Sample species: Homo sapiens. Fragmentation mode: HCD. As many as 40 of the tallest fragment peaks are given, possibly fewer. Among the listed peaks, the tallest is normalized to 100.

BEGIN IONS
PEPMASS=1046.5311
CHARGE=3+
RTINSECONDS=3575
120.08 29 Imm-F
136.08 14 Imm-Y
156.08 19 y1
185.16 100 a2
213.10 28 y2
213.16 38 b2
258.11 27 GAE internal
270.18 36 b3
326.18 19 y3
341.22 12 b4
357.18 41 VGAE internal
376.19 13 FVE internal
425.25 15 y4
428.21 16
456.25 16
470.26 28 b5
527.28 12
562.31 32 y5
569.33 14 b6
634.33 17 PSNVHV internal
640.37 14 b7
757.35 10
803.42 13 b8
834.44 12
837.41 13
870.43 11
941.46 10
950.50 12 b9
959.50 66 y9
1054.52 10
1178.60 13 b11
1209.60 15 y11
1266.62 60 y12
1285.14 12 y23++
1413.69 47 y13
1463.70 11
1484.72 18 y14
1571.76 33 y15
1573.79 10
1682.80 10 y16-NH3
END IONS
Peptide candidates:
1. IVGAEVAYFVEFLQSAFGYSPSNVHVIGH (prob. 99%)
Molecular formula: C148H213N35O41; Error: +1.8 ppm; Explained intensity: 86%; Species: Homo sapiens; Precursor neutral mass: 3136.571 Da